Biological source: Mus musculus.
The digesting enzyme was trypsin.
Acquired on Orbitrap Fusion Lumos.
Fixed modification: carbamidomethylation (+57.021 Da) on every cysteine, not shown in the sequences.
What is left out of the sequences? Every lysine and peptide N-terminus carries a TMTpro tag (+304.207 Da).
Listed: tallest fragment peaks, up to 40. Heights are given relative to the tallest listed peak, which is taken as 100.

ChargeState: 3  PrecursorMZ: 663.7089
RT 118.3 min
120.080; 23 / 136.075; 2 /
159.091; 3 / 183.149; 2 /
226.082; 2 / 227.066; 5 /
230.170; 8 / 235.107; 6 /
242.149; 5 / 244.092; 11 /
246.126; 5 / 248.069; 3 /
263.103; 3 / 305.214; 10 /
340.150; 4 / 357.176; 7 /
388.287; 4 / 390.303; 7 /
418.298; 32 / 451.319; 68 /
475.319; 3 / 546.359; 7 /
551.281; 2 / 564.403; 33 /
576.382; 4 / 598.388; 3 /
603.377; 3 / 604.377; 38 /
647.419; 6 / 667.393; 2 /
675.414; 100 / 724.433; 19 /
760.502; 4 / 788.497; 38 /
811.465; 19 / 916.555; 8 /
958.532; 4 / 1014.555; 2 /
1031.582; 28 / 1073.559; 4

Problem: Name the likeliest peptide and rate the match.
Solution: LWALQDFSCLK
ID confidence: 99%

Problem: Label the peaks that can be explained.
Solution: 120.080 [immonium F] | 159.091 [immonium W] | 235.107 [int. FS] | 242.149 [int. LQ] | 244.092 [int. QD] | 248.069 [int. SC] | 263.103 [int. DF] | 305.214 [whole tag] | 357.176 [int. LQD] | 390.303 [a1] | 418.298 [b1] | 451.319 [y1] | 564.403 [y2] | 576.382 [a2] | 604.377 [b2] | 647.419 [a3] | 675.414 [b3] | 724.433 [y3] | 760.502 [a4] | 788.497 [b4] | 811.465 [y4] | 916.555 [b5] | 958.532 [y5] | 1014.555 [b6-NH3] | 1031.582 [b6] | 1073.559 [y6]

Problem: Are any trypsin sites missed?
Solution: It has none.